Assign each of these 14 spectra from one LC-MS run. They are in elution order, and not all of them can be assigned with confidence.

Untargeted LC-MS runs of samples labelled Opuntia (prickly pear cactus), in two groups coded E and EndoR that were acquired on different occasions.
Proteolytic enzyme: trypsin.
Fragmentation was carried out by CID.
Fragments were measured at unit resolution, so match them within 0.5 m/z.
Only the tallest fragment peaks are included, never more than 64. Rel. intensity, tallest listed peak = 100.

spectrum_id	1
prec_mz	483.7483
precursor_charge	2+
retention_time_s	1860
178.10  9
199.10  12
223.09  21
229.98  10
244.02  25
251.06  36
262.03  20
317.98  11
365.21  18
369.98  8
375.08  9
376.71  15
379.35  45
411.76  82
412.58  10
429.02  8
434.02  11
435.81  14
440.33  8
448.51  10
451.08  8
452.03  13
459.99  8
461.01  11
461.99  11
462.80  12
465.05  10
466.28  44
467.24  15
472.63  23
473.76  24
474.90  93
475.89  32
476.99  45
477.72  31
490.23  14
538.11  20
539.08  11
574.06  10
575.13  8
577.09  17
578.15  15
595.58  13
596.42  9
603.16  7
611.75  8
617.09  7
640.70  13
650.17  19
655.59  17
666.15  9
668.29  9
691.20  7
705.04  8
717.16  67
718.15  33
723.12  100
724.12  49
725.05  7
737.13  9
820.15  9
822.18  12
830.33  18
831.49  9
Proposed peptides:
1. SGVGQYLDK [98%]
Fragment ions:
- 723.12: y6
- 474.90: parent-H2O^2
- 411.76: y7^2
- 724.12: y6 13C
- 244.02: b3
- 262.03: y2
- 538.11: y4
- 822.18: y7
- 574.06: b6-H2O
- 375.08: y3
- 666.15: y5
- 820.15: b8
- 440.33: y8^2
- 429.02: b5

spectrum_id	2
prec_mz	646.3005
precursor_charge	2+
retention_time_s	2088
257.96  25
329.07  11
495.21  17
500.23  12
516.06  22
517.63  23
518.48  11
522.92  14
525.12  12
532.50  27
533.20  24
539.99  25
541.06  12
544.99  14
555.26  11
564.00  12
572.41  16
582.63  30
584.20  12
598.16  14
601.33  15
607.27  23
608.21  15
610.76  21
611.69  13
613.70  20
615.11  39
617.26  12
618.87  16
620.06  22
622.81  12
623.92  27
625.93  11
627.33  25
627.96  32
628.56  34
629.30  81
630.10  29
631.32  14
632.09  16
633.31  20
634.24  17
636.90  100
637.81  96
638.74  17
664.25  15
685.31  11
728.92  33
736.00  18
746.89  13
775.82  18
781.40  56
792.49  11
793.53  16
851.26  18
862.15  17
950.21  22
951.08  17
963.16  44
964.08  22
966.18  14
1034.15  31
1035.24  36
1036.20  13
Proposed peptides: unassigned

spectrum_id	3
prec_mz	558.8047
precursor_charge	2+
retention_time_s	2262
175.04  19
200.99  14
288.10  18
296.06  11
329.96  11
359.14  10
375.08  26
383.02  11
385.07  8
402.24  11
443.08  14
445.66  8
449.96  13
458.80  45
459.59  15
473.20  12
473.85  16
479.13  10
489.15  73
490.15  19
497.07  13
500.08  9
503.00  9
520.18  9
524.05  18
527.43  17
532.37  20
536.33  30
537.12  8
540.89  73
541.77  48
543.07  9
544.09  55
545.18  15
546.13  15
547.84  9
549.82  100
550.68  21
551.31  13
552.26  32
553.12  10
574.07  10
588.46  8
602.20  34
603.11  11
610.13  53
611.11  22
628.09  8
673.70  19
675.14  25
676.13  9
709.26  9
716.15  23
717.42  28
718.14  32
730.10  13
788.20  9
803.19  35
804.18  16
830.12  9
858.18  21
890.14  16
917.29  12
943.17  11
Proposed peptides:
1. EALSNINSLR [99%]
Fragment ions:
- 549.82: parent-H2O^2
- 489.15: y4
- 610.13: b6-H2O
- 458.80: y8^2
- 803.19: y7
- 602.20: y5
- 375.08: y3
- 716.15: y6
- 611.11: b6-H2O 13C
- 490.15: y4 13C
- 175.04: y1
- 288.10: y2
- 804.18: y7 13C
- 200.99: b2
- 497.07: b5-H2O
- 296.06: b3-H2O
- 603.11: y5 13C
- 383.02: b4-H2O
- 402.24: y7^2

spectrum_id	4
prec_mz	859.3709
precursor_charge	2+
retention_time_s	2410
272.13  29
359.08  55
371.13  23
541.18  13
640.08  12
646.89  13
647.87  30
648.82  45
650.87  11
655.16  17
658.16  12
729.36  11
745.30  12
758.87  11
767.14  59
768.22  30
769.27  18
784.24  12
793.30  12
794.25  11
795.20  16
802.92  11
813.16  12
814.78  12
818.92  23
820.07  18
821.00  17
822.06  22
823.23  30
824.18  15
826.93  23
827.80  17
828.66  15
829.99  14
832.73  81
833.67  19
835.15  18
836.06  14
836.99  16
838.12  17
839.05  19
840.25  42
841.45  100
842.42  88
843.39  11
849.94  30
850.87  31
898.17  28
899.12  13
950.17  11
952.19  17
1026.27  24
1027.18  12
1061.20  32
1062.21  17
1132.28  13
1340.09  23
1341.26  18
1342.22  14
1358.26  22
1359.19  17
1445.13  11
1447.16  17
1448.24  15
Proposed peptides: not identified

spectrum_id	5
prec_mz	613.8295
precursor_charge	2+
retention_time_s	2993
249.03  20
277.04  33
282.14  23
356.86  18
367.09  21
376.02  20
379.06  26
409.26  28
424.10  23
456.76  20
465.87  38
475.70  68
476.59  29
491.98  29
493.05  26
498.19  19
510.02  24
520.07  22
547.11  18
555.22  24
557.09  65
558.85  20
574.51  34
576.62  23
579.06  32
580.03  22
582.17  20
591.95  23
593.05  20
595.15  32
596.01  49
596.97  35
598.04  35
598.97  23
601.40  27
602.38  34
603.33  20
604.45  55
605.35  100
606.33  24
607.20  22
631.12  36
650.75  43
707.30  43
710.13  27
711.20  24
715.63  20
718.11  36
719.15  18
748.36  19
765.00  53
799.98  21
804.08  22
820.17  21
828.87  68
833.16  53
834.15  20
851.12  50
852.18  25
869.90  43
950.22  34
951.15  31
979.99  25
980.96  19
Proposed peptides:
1. LYVGSQSLGFR [70%]
2. something unlisted [30%]
Fragment ions:
- 475.70: y9^2
- 557.09: y10^2
- 604.45: parent-H2O^2
- 851.12: y8
- 707.30: y6
- 950.22: y9
- 277.04: b2
- 579.06: y5
- 491.98: y4
- 379.06: y3
- 852.18: y8 13C
- 520.07: b5
- 376.02: b3
- 249.03: a2

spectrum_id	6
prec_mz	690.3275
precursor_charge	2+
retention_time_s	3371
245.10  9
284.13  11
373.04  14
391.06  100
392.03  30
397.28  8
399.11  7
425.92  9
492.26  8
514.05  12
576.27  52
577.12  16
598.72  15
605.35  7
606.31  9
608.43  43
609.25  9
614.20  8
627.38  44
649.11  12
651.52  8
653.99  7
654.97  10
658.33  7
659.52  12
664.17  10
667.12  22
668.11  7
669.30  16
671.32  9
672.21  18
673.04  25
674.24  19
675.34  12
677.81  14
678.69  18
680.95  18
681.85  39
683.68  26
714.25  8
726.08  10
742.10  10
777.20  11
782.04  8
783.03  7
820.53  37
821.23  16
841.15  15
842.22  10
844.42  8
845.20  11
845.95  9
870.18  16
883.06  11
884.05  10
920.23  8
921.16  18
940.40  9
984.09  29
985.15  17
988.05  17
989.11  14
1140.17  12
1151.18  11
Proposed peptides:
1. DIYFDLVDHDK [60%]
2. something unlisted [40%]
Fragment ions:
- 576.27: y9^2
- 841.15: y7
- 514.05: y4
- 1151.18: y9
- 726.08: y6
- 842.22: y7 13C
- 399.11: y3
- 653.99: b5

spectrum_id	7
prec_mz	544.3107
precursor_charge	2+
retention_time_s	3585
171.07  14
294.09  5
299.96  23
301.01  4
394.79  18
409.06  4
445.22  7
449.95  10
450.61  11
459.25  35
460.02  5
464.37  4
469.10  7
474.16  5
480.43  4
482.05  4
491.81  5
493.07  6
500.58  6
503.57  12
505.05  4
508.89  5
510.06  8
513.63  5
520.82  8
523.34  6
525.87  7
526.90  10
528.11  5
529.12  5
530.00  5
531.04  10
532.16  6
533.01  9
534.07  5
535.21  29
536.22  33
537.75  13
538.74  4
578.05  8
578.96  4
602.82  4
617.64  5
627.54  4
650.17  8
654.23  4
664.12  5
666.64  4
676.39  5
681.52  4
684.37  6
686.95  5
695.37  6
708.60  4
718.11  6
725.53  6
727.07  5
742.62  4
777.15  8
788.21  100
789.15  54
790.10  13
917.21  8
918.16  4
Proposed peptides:
1. GLEPIGNIFK [65%]
2. something unlisted [35%]
Fragment ions:
- 788.21: y7
- 789.15: y7 13C
- 459.25: y8^2
- 536.22: parent-NH3^2
- 535.21: parent-H2O^2
- 299.96: b3
- 394.79: y7^2
- 171.07: b2
- 578.05: y5
- 917.21: y8
- 520.82: y4
- 510.06: b5
- 777.15: b8-NH3
- 294.09: y2
- 664.12: b7-NH3
- 578.96: y5 13C
- 918.16: y8 13C

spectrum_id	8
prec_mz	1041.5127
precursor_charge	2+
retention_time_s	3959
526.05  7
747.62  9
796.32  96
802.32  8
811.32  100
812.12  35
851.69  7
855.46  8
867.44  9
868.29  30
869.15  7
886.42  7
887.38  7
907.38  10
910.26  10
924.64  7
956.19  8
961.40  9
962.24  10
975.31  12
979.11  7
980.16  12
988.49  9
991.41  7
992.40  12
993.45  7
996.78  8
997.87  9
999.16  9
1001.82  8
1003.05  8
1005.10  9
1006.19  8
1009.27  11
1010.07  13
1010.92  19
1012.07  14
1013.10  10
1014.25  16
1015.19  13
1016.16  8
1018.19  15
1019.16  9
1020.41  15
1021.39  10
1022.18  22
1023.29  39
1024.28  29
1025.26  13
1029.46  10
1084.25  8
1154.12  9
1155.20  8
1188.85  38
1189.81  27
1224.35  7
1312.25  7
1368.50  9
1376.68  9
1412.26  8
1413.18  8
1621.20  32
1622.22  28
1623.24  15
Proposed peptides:
1. FSLLPNQQAADEELSTYR [35%]
2. something unlisted [65%]
Fragment ions:
- 811.32: y14^2
- 868.29: y15^2
- 802.32: y14-H2O^2
- 924.64: y16^2
- 526.05: y4

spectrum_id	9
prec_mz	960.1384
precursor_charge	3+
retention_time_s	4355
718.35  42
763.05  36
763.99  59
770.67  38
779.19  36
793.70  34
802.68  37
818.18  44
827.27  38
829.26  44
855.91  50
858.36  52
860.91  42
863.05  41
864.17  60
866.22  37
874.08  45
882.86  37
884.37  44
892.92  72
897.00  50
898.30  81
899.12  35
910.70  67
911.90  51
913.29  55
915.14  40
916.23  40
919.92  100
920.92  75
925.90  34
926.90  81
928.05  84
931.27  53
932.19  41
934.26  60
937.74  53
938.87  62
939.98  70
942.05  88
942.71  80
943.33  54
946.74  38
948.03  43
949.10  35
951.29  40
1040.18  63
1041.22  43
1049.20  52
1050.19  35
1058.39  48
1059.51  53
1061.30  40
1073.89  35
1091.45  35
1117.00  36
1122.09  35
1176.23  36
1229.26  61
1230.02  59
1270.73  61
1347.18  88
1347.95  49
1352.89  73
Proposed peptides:
1. GQPVGTIAAYDHASEEVLNYDQVFVR [20%]
2. GRAYDNDIGVDYFLYNAGAAATATLQK [15%]
3. something unlisted [65%]
More than one sequence is compatible with the scan.
Fragment ions, assuming the first:
- 919.92: b18^2
- 1347.18: y24^2
- 1352.89: b25^2

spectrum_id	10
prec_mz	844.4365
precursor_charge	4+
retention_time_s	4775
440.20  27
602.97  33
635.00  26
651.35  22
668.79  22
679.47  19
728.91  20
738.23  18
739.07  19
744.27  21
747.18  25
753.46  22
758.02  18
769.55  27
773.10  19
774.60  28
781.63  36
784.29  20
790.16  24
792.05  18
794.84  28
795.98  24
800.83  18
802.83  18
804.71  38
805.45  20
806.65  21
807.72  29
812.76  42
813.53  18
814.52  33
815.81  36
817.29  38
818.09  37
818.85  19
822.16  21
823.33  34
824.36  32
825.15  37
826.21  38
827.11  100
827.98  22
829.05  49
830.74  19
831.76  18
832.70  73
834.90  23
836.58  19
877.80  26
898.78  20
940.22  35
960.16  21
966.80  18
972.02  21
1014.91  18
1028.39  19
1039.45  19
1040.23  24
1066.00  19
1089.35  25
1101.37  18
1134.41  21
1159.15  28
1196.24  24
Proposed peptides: unassigned

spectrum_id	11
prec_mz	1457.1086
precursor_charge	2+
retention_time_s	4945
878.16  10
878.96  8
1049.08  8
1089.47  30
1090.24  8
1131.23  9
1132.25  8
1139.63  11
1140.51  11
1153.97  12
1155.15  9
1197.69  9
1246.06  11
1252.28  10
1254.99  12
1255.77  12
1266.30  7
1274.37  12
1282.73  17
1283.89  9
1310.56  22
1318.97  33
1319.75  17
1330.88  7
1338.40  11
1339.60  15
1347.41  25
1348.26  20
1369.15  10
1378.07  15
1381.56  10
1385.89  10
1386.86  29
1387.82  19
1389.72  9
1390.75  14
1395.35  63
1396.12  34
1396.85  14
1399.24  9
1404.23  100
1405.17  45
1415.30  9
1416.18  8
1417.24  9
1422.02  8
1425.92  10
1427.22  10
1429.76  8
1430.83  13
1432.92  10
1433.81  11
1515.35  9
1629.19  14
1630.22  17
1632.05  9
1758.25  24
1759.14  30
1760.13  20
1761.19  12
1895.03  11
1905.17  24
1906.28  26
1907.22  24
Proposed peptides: none found

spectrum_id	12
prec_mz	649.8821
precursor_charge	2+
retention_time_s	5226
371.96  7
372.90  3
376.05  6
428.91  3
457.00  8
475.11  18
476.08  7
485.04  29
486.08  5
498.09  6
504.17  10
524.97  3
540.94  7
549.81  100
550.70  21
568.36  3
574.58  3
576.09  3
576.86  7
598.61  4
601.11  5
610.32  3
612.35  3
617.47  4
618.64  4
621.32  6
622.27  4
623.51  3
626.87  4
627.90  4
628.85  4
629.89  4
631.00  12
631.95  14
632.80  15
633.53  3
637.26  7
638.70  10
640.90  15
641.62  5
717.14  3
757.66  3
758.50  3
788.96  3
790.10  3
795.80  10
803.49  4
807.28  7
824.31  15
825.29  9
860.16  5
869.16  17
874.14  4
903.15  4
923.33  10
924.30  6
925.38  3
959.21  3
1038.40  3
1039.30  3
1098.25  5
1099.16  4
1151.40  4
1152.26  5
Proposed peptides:
1. LILSNLGIVDLE [55%]
2. FLDELRKHLK [15%]
3. something unlisted [30%]
More than one sequence is compatible with the scan.
Fragment ions, assuming the first:
- 475.11: y4
- 824.31: b8
- 640.90: parent-H2O^2
- 923.33: b9
- 825.29: b8 13C
- 457.00: y4-H2O
- 807.28: b8-NH3
- 476.08: y4 13C
- 637.26: b6-NH3
- 924.30: b9 13C
- 376.05: y3
- 1151.40: b11
- 959.21: y9
- 1038.40: b10

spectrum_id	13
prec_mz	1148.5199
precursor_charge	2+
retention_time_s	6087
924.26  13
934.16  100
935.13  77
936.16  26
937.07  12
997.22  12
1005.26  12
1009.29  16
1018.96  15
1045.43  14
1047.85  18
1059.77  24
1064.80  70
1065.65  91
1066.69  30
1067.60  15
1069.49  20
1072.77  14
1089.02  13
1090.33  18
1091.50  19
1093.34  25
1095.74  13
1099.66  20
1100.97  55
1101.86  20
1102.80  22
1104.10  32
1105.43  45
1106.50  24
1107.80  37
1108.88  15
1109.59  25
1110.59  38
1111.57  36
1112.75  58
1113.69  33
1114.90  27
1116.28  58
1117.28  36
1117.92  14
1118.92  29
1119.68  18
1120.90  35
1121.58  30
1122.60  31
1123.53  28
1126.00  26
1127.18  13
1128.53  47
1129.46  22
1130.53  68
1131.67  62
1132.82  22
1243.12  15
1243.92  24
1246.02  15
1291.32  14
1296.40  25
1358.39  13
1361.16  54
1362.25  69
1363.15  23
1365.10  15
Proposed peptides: no confident match

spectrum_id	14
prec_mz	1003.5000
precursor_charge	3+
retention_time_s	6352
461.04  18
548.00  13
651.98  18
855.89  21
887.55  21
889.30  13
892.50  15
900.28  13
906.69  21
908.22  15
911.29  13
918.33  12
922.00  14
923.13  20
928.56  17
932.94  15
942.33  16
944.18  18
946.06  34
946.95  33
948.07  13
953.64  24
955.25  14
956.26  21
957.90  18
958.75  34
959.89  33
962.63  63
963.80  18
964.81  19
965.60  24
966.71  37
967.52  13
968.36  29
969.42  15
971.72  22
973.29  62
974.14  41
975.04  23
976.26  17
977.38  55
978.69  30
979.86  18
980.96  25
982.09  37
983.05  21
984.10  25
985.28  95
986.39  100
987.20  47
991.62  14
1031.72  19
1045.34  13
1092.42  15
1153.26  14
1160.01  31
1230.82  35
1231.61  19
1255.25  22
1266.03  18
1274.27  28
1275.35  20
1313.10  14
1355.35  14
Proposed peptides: unknown